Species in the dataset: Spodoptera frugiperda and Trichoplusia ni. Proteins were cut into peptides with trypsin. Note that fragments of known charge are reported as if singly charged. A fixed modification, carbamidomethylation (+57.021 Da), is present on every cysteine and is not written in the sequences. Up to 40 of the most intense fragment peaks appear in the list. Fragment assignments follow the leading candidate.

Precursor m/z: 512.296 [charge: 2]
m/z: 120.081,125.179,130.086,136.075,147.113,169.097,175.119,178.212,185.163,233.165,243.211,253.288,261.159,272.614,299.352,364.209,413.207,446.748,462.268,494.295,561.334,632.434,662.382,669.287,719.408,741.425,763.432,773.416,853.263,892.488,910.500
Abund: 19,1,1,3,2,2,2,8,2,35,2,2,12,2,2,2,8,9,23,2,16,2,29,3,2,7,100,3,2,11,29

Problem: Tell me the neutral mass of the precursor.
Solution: With 1.00728 as the proton mass, (m/z − 1.00728) × 2 = 1022.577 Da.

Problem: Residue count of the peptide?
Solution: 9 amino acid residues.

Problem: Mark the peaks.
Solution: 175.119 = y1, 462.268 = y4, 561.334 = y5, 662.382 = y6, 763.432 = y7, 910.500 = y8, 261.159 = b2, 892.488 = y8-H2O, 446.748 = y8-H2O^2+, 233.165 = a2, 120.081 = immonium F

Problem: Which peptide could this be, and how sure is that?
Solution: {"IFTTVSVTR": "very high"}

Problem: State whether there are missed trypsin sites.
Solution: No site was missed.

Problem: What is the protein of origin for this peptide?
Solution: RNA helicase (LOC118271363, A0A9R0DR82, Spodoptera frugiperda), residues 388 to 396; the same sequence is also encoded elsewhere (other genes: 2).

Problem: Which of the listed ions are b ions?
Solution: b2.